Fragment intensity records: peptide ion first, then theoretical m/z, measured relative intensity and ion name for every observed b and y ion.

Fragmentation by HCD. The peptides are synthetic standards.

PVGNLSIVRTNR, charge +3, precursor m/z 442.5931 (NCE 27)
1) 175.119 [10] <y1>
2) 197.128 [50] <b2>
3) 423.251 [20] <y7++>
4) 479.793 [20] <y8++>
5) 536.815 [30] <y9++>
6) 565.325 [1000] <y10++>
7) 614.860 [500] <y11++>

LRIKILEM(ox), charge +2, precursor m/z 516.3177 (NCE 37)
1) 166.053 [1000] <y1>
2) 270.192 [220] <b2>
3) 295.096 [190] <y2>
4) 312.731 [170] <b5++>
5) 369.273 [140] <b6++>
6) 383.277 [140] <b3>
7) 408.180 [70] <y3>
8) 433.795 [100] <b7++>
9) 459.776 [20] <y7++>
10) 511.371 [650] <b4>
11) 624.456 [720] <b5>
12) 737.540 [570] <b6>
13) 762.443 [30] <y6>
14) 866.582 [500] <b7>

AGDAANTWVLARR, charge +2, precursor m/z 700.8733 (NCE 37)
1) 129.066 [120] <b2>
2) 175.119 [840] <y1>
3) 244.093 [910] <b3>
4) 315.130 [340] <b4>
5) 386.167 [120] <b5>
6) 400.748 [90] <y6++>
7) 402.257 [70] <y3>
8) 451.272 [100] <y7++>
9) 508.293 [100] <y8++>
10) 515.341 [110] <y4>
11) 543.812 [80] <y9++>
12) 579.331 [1000] <y10++>
13) 601.258 [50] <b7>
14) 614.410 [90] <y5>
15) 636.844 [80] <y11++>
16) 665.355 [60] <y12++>
17) 800.489 [130] <y6>
18) 901.537 [80] <y7>
19) 1015.580 [80] <y8>
20) 1086.617 [50] <y9>
21) 1226.628 [100] <b12>

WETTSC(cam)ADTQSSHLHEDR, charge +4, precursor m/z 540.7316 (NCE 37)
1) 175.119 [650] <y1>
2) 290.146 [460] <y2>
3) 316.129 [340] <b2>
4) 403.699 [270] <y6++>
5) 417.177 [130] <b3>
6) 419.188 [310] <y3>
7) 447.215 [130] <y7++>
8) 490.731 [640] <y8++>
9) 518.225 [90] <b4>
10) 554.760 [160] <y9++>
11) 556.247 [1000] <y4>
12) 605.284 [680] <y10++>
13) 662.797 [660] <y11++>
14) 669.331 [710] <y5>
15) 698.316 [440] <y12++>
16) 778.331 [140] <y13++>
17) 806.390 [440] <y6>
18) 821.847 [120] <y14++>
19) 893.422 [330] <y7>
20) 980.454 [640] <y8>
21) 1108.513 [60] <y9>

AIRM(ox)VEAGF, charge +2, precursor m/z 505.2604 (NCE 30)
1) 166.086 [1000] <y1>
2) 185.128 [50] <b2>
3) 223.108 [870] <y2>
4) 294.145 [120] <y3>
5) 341.230 [30] <b3>
6) 358.692 [90] <b6++>
7) 394.210 [30] <b7++>
8) 422.721 [50] <b8++>
9) 488.265 [40] <b4>
10) 587.333 [170] <b5>
11) 716.376 [660] <b6>
12) 787.413 [580] <b7>
13) 825.392 [90] <y7>
14) 844.435 [510] <b8>

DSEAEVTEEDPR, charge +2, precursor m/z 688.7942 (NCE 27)
1) 175.119 [30] <y1>
2) 203.066 [110] <b2>
3) 272.172 [1000] <y2>
4) 332.109 [250] <b3>
5) 387.199 [40] <y3>
6) 403.146 [200] <b4>
7) 516.241 [100] <y4>
8) 532.189 [280] <b5>
9) 631.257 [140] <b6>
10) 645.284 [230] <y5>
11) 732.305 [50] <b7>
12) 746.332 [860] <y6>
13) 845.400 [570] <y7>
14) 974.443 [460] <y8>
15) 1045.480 [370] <y9>
16) 1174.522 [40] <y10>

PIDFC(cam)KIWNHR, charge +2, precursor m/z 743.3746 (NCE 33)
1) 175.119 [440] <y1>
2) 211.144 [260] <b2>
3) 312.178 [200] <y2>
4) 326.171 [850] <b3>
5) 426.221 [350] <y3>
6) 427.243 [60] <y6++>
7) 473.239 [190] <b4>
8) 507.259 [160] <y7++>
9) 580.793 [370] <y8++>
10) 612.300 [1000] <y4>
11) 633.270 [140] <b5>
12) 638.306 [670] <y9++>
13) 694.848 [320] <y10++>
14) 725.384 [740] <y5>
15) 761.365 [180] <b6>
16) 853.479 [540] <y6>
17) 874.449 [140] <b7>
18) 1013.510 [660] <y7>
19) 1060.528 [50] <b8>
20) 1160.578 [470] <y8>
21) 1174.571 [50] <b9>
22) 1275.605 [720] <y9>
23) 1311.630 [70] <b10>
24) 1388.689 [90] <y10>

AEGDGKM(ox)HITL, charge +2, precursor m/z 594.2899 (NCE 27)
1) 132.102 [30] <y1>
2) 201.087 [510] <b2>
3) 233.150 [710] <y2>
4) 258.108 [60] <b3>
5) 346.234 [80] <y3>
6) 373.135 [130] <b4>
7) 408.226 [70] <y7++>
8) 421.677 [590] <b8++>
9) 465.739 [60] <y8++>
10) 478.219 [880] <b9++>
11) 483.293 [40] <y4>
12) 494.250 [630] <y9++>
13) 528.743 [1000] <b10++>
14) 558.771 [250] <y10++>
15) 630.328 [50] <y5>
16) 705.287 [30] <b7>
17) 758.423 [30] <y6>
18) 815.444 [200] <y7>
19) 842.346 [590] <b8>
20) 930.471 [70] <y8>
21) 955.430 [490] <b9>
22) 987.493 [500] <y9>

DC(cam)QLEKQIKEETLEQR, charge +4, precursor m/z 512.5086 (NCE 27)
1) 175.119 [133] <y1>
2) 273.156 [111] <y4++>
3) 276.065 [156] <b2>
4) 303.178 [444] <y2>
5) 404.123 [89] <b3>
6) 432.220 [1000] <y3>
7) 467.928 [67] <y11+++>
8) 501.577 [89] <b12+++>
9) 508.247 [333] <b8++>
10) 510.942 [44] <y12+++>
11) 516.770 [44] <y8++>
12) 517.208 [44] <b4>
13) 545.304 [355] <y4>
14) 548.637 [111] <y13+++>
15) 573.312 [67] <y9++>
16) 591.323 [222] <y14+++>
17) 637.341 [67] <y10++>
18) 644.667 [89] <y15+++>
19) 646.250 [22] <b5>
20) 646.352 [222] <y5>
21) 701.338 [156] <b11++>
22) 751.861 [267] <b12++>
23) 808.403 [44] <b13++>
24) 902.404 [22] <b7>
25) 1015.488 [67] <b8>

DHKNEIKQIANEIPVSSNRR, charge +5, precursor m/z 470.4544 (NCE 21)
1) 272.488 [80] <y7+++>
2) 393.216 [30] <b10+++>
3) 408.228 [1000] <y7++>
4) 431.230 [20] <b11+++>
5) 464.770 [40] <y8++>
6) 474.244 [250] <b12+++>
7) 497.259 [50] <b8++>
8) 511.939 [40] <b13+++>
9) 529.291 [30] <y9++>
10) 553.801 [20] <b9++>
11) 586.313 [60] <y10++>
12) 589.320 [40] <b10++>
13) 646.341 [50] <b11++>
14) 710.863 [490] <b12++>
15) 767.405 [20] <b13++>

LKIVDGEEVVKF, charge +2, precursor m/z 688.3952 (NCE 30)
1) 166.086 [240] <y1>
2) 242.186 [1000] <b2>
3) 294.181 [810] <y2>
4) 355.270 [550] <b3>
5) 393.250 [190] <y3>
6) 442.740 [30] <b8++>
7) 454.339 [190] <b4>
8) 492.318 [70] <y4>
9) 569.366 [190] <b5>
10) 605.856 [50] <b11++>
11) 621.361 [80] <y5>
12) 631.853 [300] <y11++>
13) 755.430 [60] <b7>
14) 807.425 [300] <y7>
15) 884.472 [160] <b8>
16) 922.452 [450] <y8>
17) 983.541 [330] <b9>
18) 1021.520 [660] <y9>
19) 1082.609 [360] <b10>
20) 1134.604 [870] <y10>

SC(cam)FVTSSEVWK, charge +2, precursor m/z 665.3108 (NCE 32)
1) 147.113 [250] <y1>
2) 248.070 [1000] <b2>
3) 333.192 [400] <y2>
4) 395.138 [450] <b3>
5) 432.261 [140] <y3>
6) 494.207 [50] <b4>
7) 561.303 [30] <y4>
8) 595.254 [30] <b5>
9) 648.335 [90] <y5>
10) 735.367 [240] <y6>
11) 836.415 [930] <y7>
12) 935.483 [560] <y8>
13) 1082.552 [650] <y9>

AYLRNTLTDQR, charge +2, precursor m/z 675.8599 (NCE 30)
1) 175.119 [60] <y1>
2) 235.108 [40] <b2>
3) 303.178 [1000] <y2>
4) 504.293 [30] <b4>
5) 519.252 [20] <y4>
6) 632.336 [20] <y5>
7) 733.384 [20] <y6>
8) 832.468 [20] <b7>
9) 847.427 [50] <y7>
10) 933.515 [10] <b8>
11) 1048.542 [930] <b9>
12) 1176.601 [30] <b10>

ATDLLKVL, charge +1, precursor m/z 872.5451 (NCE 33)
1) 173.092 [30] <b2>
2) 288.119 [840] <b3>
3) 359.265 [410] <y3>
4) 401.203 [1000] <b4>
5) 472.349 [60] <y4>
6) 514.287 [570] <b5>
7) 642.382 [100] <b6>
8) 741.451 [720] <b7>